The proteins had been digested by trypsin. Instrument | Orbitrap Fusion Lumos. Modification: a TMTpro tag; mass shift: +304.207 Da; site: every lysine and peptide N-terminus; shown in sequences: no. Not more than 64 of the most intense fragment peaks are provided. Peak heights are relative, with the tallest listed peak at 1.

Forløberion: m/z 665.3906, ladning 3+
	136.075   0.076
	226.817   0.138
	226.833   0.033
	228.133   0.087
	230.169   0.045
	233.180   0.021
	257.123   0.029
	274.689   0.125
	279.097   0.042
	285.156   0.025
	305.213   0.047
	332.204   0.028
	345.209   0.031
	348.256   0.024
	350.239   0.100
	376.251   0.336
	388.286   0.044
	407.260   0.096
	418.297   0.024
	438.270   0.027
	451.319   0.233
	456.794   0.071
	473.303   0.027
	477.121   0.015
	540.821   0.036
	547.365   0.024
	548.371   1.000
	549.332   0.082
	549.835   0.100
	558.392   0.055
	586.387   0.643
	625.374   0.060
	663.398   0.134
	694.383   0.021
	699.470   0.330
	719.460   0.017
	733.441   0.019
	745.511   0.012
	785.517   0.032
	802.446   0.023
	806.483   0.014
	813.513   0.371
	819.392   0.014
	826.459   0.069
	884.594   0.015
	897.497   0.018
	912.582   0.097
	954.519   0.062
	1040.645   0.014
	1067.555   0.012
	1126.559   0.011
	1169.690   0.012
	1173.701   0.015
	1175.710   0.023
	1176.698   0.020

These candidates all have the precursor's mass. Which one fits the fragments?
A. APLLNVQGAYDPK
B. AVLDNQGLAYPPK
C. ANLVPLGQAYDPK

APLLNVQGAYDPK, candidate A.

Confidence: 99%
Labelled peaks: 451.319 y1 +K, 548.371 y2 +P, 274.689 y2^2+, 663.398 y3 +D, 332.204 y3^2+, 826.459 y4 +Y, 897.497 y5 +A, 954.519 y6 +G, 376.251 b1 +A, 473.303 b2 +P, 586.387 b3 +L, 699.470 b4 +L, 813.513 b5 +N, 912.582 b6 +V, 1040.645 b7 +Q, 348.256 a1, 558.392 a3, 785.517 a5, 228.133 internal-LN, 257.123 internal-QGA, 279.097 internal-YD, 285.156 internal-VQG, 438.270 internal-PLLN, 136.075 imm(Y), 305.213 tag ion